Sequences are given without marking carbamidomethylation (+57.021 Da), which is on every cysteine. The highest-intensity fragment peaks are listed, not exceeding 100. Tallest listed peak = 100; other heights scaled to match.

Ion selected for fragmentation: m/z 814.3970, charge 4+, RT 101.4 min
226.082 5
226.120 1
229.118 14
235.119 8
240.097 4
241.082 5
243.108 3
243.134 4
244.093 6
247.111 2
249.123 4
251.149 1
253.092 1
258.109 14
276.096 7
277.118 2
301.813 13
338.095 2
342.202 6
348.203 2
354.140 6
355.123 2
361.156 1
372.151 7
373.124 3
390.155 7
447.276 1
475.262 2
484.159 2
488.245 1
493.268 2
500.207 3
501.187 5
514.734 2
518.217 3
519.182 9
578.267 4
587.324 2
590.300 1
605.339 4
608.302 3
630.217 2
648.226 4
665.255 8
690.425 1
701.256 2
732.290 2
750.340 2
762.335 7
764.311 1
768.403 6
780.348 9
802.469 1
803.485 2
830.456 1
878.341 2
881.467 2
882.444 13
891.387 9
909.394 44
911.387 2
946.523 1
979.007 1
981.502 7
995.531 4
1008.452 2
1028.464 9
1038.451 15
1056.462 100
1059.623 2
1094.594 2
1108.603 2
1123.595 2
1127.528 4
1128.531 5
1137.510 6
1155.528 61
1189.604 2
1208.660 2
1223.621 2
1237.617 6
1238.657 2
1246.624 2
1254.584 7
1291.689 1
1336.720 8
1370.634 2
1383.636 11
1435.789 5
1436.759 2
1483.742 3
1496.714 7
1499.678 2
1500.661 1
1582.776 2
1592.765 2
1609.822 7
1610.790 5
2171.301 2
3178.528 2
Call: ELLHDGDEFVVEILPHIGSLYNVM(+15.99)QNEQ
Match confidence: confident
Modified residues: oxidation on M24
Chemical formula: C144H220N36O48S
Mass error: -0.4 ppm
Neutral mass: 3253.559 Da
Residues whose order the peaks leave open: E1-L2, L3-H4, G6-D7, P15-I17, G18-N22, N26-Q28
Annotated peaks: 1056.462 [b9], 1155.528 [b10], 909.394 [b8], 1038.451 [b9-H2O], 258.109 [y2-H2O], 229.118 [internal-VE], 1383.636 [b12], 519.182 [internal-M(+15.99)QNE], 780.348 [b7], 891.387 [b8-H2O], 1028.464 [a9], 665.255 [y5], 235.119 [internal-PH], 372.151 [y3-H2O], 1609.822 [b14], 1496.714 [b13], 390.155 [y3], 762.335 [b7-H2O], 1254.584 [b11], 1137.510 [b10-H2O], 1237.617 [b22-NH3^2], 244.093 [internal-NE], 342.202 [internal-VEI], 1128.531 [a10 isotope], 501.187 [y4-NH3], 226.082 [internal-NE-H2O], 1127.528 [a10], 648.226 [y5-NH3], 243.134 [b2], 605.339 [internal-PHIGSL], 249.123 [internal-EF-CO], 578.267 [b10^2], 500.207 [y4-H2O], 608.302 [b5], 243.108 [internal-QN], 518.217 [y4], 493.268 [b4], 348.203 [internal-LPH], 277.118 [internal-EF], 475.262 [b4-H2O], 247.111 [internal-VM(+15.99)], 253.092 [internal-HD], 590.300 [b5-H2O], 764.311 [y6], 979.007 [b17^2], 251.149 [internal-LH]

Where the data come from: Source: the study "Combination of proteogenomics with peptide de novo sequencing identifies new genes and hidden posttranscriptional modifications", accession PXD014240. Sample origin: Sordaria macrospora. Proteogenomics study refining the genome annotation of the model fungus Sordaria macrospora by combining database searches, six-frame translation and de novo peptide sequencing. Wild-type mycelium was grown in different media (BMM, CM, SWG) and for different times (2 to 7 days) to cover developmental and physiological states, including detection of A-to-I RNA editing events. Experimental condition: strain: R19027 (wild type); genotype: wild type; genome: PRJNA391581; material: mycelium; time: 7 days; medium: BMM liquid medium; method: trypsin digestion, pH 8. Digest: trypsin.